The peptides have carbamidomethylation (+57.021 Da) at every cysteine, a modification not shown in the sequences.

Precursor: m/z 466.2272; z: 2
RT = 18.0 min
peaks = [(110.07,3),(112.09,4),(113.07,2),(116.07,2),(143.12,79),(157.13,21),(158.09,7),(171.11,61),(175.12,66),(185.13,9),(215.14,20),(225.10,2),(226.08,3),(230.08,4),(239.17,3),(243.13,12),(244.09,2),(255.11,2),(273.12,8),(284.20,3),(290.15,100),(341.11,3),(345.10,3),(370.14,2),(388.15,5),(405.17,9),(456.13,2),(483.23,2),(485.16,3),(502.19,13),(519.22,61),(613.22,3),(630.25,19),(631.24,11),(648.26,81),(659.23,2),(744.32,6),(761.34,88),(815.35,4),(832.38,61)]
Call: VALENDDR 99%
Modifications: none | Chemical formula: C37H62N12O16 | Explained intensity: 95% | Backbone bonds with an ion: 7 of 7
Identified fragments:
290.15,y2
761.34,y6
648.26,y5
143.12,a2
175.12,y1
519.22,y4
171.11,b2
832.38,y7
157.13,int(AL-CO)
215.14,int(LE-CO)
630.25,y5-H2O
502.19,y4-NH3
243.13,int(LE)
185.13,int(AL)
405.17,y3
273.12,y2-NH3
158.09,y1-NH3
744.32,y6-NH3
388.15,y3-NH3
230.08,int(ND)
112.09,imm. R-NH3
815.35,y7-NH3
226.08,int(EN-H2O)
345.10,int(NDD)
284.20,b3
244.09,int(EN)

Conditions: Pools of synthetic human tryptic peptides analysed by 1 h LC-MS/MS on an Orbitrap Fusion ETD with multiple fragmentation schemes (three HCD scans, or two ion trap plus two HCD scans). Conditions of this sample: run type: standard. Fragmentation mode: HCD. Sample: chemically synthesised peptides.